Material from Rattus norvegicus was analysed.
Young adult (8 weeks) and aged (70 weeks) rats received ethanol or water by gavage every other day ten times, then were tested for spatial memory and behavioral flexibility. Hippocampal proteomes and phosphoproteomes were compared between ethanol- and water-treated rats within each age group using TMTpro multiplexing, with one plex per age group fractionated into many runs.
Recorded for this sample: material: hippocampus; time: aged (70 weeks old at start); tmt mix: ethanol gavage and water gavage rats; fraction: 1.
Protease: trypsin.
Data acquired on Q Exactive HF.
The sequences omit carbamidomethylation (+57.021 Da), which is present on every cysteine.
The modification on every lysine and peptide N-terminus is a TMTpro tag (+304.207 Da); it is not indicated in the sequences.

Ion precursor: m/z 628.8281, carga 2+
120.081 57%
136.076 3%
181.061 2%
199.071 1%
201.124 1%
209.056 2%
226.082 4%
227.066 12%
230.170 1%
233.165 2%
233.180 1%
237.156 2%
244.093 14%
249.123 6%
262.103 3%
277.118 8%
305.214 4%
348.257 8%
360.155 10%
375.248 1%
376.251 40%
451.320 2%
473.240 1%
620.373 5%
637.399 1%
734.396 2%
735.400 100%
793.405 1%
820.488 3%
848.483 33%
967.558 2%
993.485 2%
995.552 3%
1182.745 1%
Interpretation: APFDLFEN, 95%
Formula: C53[13C]7H86N10[15N]2O17 | Calculated mass: 1255.6409 Da | Error: +0.6 ppm | Intensity explained: 88% | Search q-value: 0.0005 | Observed mass: 1255.642 Da | Order not shown by the fragments: P2-F3, E7-N8
What each peak is:
120.081 57% (imm(F))
136.076 3% (unassigned)
181.061 2% (unassigned)
199.071 1% (unassigned)
201.124 1% (unassigned)
209.056 2% (unassigned)
226.082 4% (unassigned)
227.066 12% (unassigned)
230.170 1% (unassigned)
233.165 2% (unassigned)
233.180 1% (unassigned)
237.156 2% (unassigned)
244.093 14% (y2-H2O)
249.123 6% (internal FE-CO)
262.103 3% (y2)
277.118 8% (internal FE)
305.214 4% (intact tag)
348.257 8% (a1)
360.155 10% (internal PFD)
375.248 1% (unassigned)
376.251 40% (b1)
451.320 2% (unassigned)
473.240 1% (internal PFDL)
620.373 5% (b3)
637.399 1% (unassigned)
734.396 2% (unassigned)
735.400 100% (b4)
793.405 1% (unassigned)
820.488 3% (a5)
848.483 33% (b5)
967.558 2% (a6)
993.485 2% (unassigned)
995.552 3% (b6)
1182.745 1% (unassigned)